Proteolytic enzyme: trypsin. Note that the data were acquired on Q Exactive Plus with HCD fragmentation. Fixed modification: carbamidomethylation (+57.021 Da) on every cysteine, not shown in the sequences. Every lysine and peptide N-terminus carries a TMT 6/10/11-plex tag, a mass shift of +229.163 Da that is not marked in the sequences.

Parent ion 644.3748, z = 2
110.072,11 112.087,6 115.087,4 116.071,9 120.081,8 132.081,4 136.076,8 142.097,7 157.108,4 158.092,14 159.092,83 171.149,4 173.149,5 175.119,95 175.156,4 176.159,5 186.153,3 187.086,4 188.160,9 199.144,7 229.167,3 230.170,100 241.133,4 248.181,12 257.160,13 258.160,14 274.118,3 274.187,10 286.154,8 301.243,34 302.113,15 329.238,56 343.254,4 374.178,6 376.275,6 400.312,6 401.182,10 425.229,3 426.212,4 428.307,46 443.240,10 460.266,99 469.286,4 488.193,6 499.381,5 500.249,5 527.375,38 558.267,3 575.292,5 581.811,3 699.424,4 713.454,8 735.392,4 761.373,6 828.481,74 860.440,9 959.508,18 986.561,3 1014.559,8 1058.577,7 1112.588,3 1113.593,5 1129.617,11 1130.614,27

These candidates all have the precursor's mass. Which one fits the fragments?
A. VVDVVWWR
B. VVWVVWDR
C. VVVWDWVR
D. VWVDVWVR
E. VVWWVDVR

C, peptide VVVWDWVR. Matched b and y ions by option: 5 for A, 7 for B, 13 for C, 7 for D and 7 for E.

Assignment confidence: very high
Annotated peaks:
| m/z | ion |
|---|---|
| 112.09 | immonium R-17 |
| 157.11 | y1-18 |
| 158.09 | y1-17 |
| 159.09 | immonium W |
| 171.15 | VV-28 internal |
| 175.12 | y1 |
| 199.14 | VV internal |
| 230.17 | whole tag |
| 257.16 | y2-17 |
| 258.16 | VW-28 internal |
| 274.12 | WD-28 internal |
| 274.19 | y2 |
| 286.15 | VW internal |
| 301.24 | a1 |
| 302.11 | WD internal |
| 329.24 | b1 |
| 400.31 | a2 |
| 401.18 | VWD internal |
| 428.31 | b2 |
| 443.24 | y3-17 |
| 460.27 | y3 |
| 488.19 | WDW internal |
| 499.38 | a3 |
| 500.25 | VVWD internal |
| 527.38 | b3 |
| 558.27 | y4-17 |
| 575.29 | y4 |
| 713.45 | b4 |
| 761.37 | y5 |
| 828.48 | b5 |
| 860.44 | y6 |
| 959.51 | y7 |
| 986.56 | a6 |
| 1014.56 | b6 |